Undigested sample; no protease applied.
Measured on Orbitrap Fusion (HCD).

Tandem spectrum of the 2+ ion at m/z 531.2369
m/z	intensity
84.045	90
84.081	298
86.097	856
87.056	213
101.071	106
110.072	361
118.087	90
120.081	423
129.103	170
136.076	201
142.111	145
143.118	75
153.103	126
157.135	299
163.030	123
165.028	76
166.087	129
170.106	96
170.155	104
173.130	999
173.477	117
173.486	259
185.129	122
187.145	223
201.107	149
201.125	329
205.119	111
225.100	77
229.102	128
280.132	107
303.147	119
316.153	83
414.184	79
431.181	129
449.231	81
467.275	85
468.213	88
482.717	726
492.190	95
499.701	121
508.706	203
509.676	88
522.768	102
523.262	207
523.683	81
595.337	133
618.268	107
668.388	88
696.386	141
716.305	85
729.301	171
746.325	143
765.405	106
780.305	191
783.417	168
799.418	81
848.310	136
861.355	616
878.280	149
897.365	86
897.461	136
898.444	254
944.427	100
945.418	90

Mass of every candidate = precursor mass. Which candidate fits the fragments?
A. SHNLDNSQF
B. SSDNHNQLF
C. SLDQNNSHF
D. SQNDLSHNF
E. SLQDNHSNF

Option C: SLDQNNSHF. A count of matched b and y ions gives 2 for A, 1 for B, 8 for C, 2 for D and 6 for E.

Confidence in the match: confident, 99%
Peak annotations:
  173.130 a2
  86.097 imm L/I
  861.355 y7
  120.081 imm F
  110.072 imm H
  201.125 b2
  87.056 imm N
  729.301 y6-NH3
  746.325 y6
  431.181 y7^2+
  166.087 y1
  303.147 y2
  618.268 y5
  101.071 imm Q
  84.045 imm Q-NH3
  316.153 b3